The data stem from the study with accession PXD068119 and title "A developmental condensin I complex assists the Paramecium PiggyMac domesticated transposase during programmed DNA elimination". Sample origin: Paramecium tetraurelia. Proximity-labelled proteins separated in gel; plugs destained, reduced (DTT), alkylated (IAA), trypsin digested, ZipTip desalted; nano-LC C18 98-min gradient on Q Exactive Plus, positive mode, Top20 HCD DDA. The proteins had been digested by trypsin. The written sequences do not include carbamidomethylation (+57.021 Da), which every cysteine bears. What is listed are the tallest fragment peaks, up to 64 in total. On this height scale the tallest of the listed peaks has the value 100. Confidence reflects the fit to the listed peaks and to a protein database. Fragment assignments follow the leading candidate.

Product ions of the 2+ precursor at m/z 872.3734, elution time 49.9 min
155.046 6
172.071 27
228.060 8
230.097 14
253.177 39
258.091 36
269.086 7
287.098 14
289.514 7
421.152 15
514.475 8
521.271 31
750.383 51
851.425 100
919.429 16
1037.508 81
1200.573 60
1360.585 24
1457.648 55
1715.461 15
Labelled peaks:
y8+	851.425
y9+	1037.508
y10+	1200.573
y12+	1457.648
y7+	750.383
int. PC	258.091
y4+	521.271
b2+	172.071
y11+	1360.585
int. PCY	421.152
b3+	287.098
int. PC-CO	230.097
b3-H2O+	269.086
b2-NH3+	155.046
Proposed peptide: NGDPCYWTGTACITK
Estimated probability: 0.99
Theoretical neutral mass: 1742.7392 Da | Precursor mass error: -4.0 ppm | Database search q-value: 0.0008 | Observed mass: 1742.732 Da | Residues the ladder does not order: N1-G2, G9-A11, C12-K15